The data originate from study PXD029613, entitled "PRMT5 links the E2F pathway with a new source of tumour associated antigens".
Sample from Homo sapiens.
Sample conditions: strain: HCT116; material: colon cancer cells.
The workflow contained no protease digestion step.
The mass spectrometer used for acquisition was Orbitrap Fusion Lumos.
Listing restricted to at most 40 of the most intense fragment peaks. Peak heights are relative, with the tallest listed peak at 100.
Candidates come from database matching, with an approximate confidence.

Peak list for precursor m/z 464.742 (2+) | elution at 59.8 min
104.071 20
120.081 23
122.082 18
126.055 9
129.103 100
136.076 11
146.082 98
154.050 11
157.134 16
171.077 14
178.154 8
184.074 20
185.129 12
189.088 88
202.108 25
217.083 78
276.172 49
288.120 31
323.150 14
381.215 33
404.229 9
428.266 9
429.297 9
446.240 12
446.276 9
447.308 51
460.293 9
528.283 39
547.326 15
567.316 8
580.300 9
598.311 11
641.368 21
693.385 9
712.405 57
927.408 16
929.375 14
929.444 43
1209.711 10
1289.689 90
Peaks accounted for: 381.215 = y3 | 528.283 = y4 | 641.368 = y5 | 712.405 = y6 | 217.083 = b2 | 288.120 = b3 | 189.088 = a2 | 460.293 = int(ALFK) | 120.081 = Imm-F
Assignment: SEALFKSF
How sure: 99%
Chemical formula: C44H65N9O13 | Share of listed intensity explained: 34% | Source protein: Protein AF-9 (MLLT3, P42568) | Precursor neutral mass: 927.469 Da